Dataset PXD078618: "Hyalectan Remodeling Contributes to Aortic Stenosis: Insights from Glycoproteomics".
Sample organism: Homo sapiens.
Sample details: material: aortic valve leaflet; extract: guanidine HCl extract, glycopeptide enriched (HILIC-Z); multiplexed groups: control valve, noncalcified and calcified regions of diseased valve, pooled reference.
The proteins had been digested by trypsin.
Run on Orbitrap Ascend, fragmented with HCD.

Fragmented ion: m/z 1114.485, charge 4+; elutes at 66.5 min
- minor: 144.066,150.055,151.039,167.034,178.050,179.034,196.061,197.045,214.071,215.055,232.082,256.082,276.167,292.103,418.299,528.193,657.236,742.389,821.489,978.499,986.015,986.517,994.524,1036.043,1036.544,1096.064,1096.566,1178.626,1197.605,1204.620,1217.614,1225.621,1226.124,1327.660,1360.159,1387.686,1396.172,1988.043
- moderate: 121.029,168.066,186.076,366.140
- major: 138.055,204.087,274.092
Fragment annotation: -
ID: no reliable match